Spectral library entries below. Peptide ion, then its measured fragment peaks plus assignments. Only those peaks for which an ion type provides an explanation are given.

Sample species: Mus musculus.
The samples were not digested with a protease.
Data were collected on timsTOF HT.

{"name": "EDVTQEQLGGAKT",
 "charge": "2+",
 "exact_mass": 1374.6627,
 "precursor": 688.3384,
 "mz": [344.1427, 415.2278, 445.1932, 466.2496, 546.3250, 674.3778, 679.3412, 679.8279, 785.4118, 803.4284, 931.4845, 1032.5350, 1128.5166],
 "abundance": [32, 31, 25, 19, 26, 18, 18, 19, 18, 100, 18, 54, 19],
 "annotation": ["b3", "y5-H2O", "b4", "y9++", "y6", "y7", "parent-H2O++", "parent-NH3++", "y8-H2O", "y8", "y9", "y10", "b11"]}
Estimated confidence: 0.99

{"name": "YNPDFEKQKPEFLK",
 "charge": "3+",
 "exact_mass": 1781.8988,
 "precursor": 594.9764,
 "mz": [260.1982, 261.0871, 278.1120, 360.1577, 407.2600, 489.1995, 502.6056, 540.6177, 573.8281, 633.3615, 647.3592, 696.3593, 704.8798, 744.4083, 744.8889, 745.3479, 753.4066, 761.4501, 810.4224, 889.5134, 1017.6138],
 "abundance": [4, 5, 6, 4, 5, 5, 26, 4, 6, 22, 14, 3, 7, 8, 6, 7, 100, 4, 6, 9, 4],
 "annotation": ["y2", "b2-NH3", "b2", "int. PDF", "y3", "int. PDFE", "y12+++", "y13+++", "y9++", "y5", "y10++", "y11-NH3++", "y11++", "y12-H2O++", "y12-NH3++", "int. PDFEKQ", "y12++", "y6", "y13++", "y7", "y8"]}
Estimated confidence: 0.99

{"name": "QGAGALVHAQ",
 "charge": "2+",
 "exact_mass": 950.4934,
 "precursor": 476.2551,
 "mz": [218.1156, 297.1166, 308.1708, 355.1714, 358.6970, 394.2121, 421.2547, 454.2375, 467.2498, 467.7388, 467.7515, 480.2574, 481.2398, 567.3234, 579.3250, 580.3033, 638.3597, 695.3815, 716.3839, 766.4230, 823.4463],
 "abundance": [10, 22, 22, 100, 12, 10, 38, 53, 57, 16, 60, 16, 12, 21, 92, 10, 10, 77, 10, 33, 24],
 "annotation": ["y2", "b4-NH3", "int. VHA", "y3", "b8-H2O++", "b9-H2O++", "int. ALVH", "y4", "parent-H2O++", "parent-NH3++", "parent-H2O++ M+1", "b6-H2O", "b6-NH3", "y5", "b7-H2O", "b7-NH3", "y6", "y7", "b8-H2O", "y8", "y9"]}
Estimated confidence: 0.99

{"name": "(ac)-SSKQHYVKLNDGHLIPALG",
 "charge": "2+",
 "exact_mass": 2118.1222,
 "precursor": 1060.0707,
 "mz": [357.2085, 455.2310, 473.2303, 610.3038, 760.3615, 773.3595, 777.4664, 825.4362, 872.4253, 881.9639, 965.9966, 1022.5410, 1051.0790, 1051.5649],
 "abundance": [30, 40, 26, 28, 66, 24, 19, 58, 20, 100, 44, 65, 24, 36],
 "annotation": ["y4", "b4-H2O", "b4", "b5", "b13-NH3++", "b6", "y8", "b14++", "b7", "b15++", "b17++", "b18++", "parent-H2O++", "parent-NH3++"]}
Estimated confidence: 0.98